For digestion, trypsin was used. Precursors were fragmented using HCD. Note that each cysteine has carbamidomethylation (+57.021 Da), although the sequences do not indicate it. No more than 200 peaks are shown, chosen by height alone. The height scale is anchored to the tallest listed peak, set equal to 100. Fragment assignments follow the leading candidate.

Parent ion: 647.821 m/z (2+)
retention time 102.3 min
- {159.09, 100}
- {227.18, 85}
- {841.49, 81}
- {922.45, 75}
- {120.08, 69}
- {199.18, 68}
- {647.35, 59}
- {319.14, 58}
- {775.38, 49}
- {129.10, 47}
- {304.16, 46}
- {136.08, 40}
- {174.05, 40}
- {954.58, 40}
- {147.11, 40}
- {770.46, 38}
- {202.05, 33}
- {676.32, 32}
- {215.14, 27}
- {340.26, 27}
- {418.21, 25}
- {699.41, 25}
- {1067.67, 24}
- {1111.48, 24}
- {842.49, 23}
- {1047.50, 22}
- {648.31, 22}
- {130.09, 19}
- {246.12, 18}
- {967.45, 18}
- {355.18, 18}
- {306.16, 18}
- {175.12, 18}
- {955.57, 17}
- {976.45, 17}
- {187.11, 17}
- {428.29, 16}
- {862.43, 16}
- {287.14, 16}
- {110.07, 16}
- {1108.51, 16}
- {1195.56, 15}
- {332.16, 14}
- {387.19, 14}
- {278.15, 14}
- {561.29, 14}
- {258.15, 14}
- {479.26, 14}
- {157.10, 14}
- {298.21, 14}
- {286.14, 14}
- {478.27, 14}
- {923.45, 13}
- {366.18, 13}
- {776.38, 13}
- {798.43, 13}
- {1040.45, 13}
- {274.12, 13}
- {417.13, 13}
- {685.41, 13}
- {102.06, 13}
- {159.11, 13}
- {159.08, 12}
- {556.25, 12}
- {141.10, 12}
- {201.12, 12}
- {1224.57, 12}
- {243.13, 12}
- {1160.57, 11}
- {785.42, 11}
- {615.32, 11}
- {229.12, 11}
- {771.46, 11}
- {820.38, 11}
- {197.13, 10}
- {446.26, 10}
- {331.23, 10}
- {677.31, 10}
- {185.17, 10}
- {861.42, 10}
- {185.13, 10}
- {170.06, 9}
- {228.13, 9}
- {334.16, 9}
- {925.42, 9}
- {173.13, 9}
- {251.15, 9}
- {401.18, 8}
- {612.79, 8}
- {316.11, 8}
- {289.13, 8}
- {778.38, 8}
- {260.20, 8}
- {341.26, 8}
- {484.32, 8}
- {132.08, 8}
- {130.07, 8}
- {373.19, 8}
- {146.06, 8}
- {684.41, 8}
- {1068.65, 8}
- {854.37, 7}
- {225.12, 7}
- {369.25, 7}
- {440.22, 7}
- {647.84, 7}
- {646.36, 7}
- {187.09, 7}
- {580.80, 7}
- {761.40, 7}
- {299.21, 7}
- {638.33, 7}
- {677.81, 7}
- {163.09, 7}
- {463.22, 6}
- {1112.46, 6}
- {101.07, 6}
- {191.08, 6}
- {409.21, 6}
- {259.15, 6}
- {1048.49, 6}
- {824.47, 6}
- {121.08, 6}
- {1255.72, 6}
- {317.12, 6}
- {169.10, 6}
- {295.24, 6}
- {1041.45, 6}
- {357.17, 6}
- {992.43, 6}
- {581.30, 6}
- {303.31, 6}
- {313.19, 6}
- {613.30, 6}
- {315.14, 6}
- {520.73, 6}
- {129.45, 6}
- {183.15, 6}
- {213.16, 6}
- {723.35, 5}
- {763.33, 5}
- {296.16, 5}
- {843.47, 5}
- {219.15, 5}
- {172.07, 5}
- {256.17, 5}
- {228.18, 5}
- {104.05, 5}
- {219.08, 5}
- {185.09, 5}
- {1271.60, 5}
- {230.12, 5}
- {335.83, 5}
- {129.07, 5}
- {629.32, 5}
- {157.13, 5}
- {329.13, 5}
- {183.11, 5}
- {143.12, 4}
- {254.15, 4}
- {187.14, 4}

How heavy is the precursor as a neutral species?
M = (m/z − 1.00728) × 2 = 1293.627 Da.

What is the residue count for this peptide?
11 residues.

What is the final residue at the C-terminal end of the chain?
Lysine [K].

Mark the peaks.
y1 +K at 147.11 | y2 +L at 260.20 | y3 +A at 331.23 | y4 +D at 446.26 | y5 +D at 561.29 | y6 +D at 676.32 | y7 +V at 775.38 | y8 +F at 922.45 | y9 +W at 1108.51 | y10 +S at 1195.56 | b2 +VS at 187.11 | b3 +W at 373.19 | y1-H2O at 129.10 | y1-NH3 at 130.09 | b2-H2O at 169.10 | b3-H2O at 355.18 | a2 at 159.11 | imm(F) at 120.08 | imm(W) at 159.09 | imm(F) isotope at 121.08 | y6 isotope at 677.31 | y7 isotope at 776.38 | y8 isotope at 923.45

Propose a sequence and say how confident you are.
  VSWFVDDDALK (0.99)

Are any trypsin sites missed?
Missed cleavages: none.

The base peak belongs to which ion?
The peak at m/z 159.09 comes from imm(W), that is, the immonium ion of tryptophan.

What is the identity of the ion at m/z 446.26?
m/z 446.26 = y4; the last 4 residues (DALK), charge 1+.